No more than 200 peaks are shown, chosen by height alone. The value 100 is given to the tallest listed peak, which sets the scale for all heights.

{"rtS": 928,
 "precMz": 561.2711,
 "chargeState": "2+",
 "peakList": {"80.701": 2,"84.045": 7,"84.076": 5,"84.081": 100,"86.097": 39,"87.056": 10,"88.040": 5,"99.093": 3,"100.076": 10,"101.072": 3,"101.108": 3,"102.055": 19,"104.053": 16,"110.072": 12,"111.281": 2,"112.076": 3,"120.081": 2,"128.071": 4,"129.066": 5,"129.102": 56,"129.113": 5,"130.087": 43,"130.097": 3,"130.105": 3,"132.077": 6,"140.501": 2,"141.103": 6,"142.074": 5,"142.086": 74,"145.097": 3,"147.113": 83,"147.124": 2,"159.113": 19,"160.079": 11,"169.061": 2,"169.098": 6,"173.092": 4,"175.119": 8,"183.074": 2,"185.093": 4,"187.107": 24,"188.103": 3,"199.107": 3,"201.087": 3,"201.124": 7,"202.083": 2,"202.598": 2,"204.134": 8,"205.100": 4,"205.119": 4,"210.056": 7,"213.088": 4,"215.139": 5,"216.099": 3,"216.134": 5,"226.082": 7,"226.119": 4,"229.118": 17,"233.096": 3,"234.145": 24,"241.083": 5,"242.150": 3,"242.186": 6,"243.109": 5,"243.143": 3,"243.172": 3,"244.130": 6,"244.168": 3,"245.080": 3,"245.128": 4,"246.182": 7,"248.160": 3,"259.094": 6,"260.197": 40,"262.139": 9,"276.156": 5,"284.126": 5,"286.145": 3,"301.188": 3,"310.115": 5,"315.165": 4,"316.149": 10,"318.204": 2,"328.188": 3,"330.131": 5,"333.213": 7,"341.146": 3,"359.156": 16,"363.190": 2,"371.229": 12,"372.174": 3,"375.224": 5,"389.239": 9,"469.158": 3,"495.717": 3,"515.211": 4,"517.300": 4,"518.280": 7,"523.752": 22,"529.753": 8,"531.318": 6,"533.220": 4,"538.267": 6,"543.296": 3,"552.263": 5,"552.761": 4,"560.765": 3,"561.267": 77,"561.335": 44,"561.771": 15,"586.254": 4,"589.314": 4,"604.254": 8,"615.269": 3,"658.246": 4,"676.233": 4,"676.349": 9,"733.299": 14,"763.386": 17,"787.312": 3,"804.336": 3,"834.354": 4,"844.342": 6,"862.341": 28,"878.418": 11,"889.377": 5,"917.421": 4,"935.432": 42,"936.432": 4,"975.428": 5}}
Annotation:
| m/z | ion |
|---|---|
| 147.113 | y(1) |
| 260.197 | y(2) |
| 389.239 | y(3) |
| 518.280 | y(4) |
| 589.314 | y(5) |
| 676.349 | y(6) |
| 763.386 | y(7) |
| 878.418 | y(8) |
| 935.432 | y(9) |
| 244.130 | b(2) |
| 359.156 | b(3) |
| 533.220 | b(5) |
| 604.254 | b(6) |
| 733.299 | b(7) |
| 862.341 | b(8) |
| 975.428 | b(9) |
| 129.102 | y(1)-H2O |
| 130.087 | y(1)-NH3 |
| 242.186 | y(2)-H2O |
| 243.172 | y(2)-NH3 |
| 371.229 | y(3)-H2O |
| 917.421 | y(9)-H2O |
| 226.119 | b(2)-H2O |
| 341.146 | b(3)-H2O |
| 515.211 | b(5)-H2O |
| 159.113 | a(1) |
| 216.134 | a(2) |
| 552.263 | precursor-H2O++ |
| 561.267 | precursor++ |
| 173.092 | internal AE-CO |
| 183.074 | internal AE-H2O |
| 201.087 | internal AE |
| 241.083 | internal EE-H2O |
| 259.094 | internal EE |
| 330.131 | internal AEE |
| 372.174 | internal EEL |
| 84.045 | imm E-H2O |
| 84.081 | imm K-NH3 |
| 86.097 | imm L/I |
| 88.040 | imm D |
| 101.108 | imm K |
| 102.055 | imm E |
| 552.761 | precursor-H2O++ iso1 |
| 561.771 | precursor++ iso1 |
| 936.432 | y(9) iso1 |
ID: K[Carboxymethyl]GDSSAEELK
Match probability: 0.75
Observed mass: 1120.528 Da

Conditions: The study's record names Caenorhabditis elegans and Homo sapiens. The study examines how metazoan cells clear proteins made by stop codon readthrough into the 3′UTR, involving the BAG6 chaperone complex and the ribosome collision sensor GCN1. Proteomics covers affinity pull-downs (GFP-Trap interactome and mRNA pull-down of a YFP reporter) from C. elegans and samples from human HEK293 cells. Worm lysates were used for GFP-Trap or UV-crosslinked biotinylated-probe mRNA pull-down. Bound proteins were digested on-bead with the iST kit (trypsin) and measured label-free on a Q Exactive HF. Protein digestion was performed with trypsin. How were the spectra acquired? On Q Exactive HF, using HCD.